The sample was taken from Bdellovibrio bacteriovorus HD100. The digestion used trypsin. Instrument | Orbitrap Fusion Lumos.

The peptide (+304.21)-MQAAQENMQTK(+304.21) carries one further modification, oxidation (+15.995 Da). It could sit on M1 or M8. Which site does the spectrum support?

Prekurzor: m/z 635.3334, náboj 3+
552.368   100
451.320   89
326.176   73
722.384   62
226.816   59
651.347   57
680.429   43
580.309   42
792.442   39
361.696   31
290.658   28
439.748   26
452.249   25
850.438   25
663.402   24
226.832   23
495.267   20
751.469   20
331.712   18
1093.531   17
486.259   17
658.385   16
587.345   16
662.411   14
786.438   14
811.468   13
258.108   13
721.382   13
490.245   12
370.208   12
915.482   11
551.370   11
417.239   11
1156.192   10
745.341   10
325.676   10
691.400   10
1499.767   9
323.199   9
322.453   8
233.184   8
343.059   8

A fit to b2+ at 580.309, b3+ at 651.347 and b4+ at 722.384 is obtained with M1 and not with M8. The modified residue is M1: (+304.21)-M(+15.99)QAAQENMQTK(+304.21).

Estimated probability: 0.99
Ions assigned: 258.108: int(QE), 331.712: y3-H2O++, 451.320: y1+, 452.249: b1+, 552.368: y2+, 580.309: b2+, 587.345: b3-CH4SO+, 651.347: b3+, 658.385: b4-CH4SO+, 662.411: y3-H2O+, 663.402: y3-NH3+, 680.429: y3+, 722.384: b4+, 811.468: y4+, 850.438: b5+, 915.482: b6-CH4SO+, 1093.531: b7+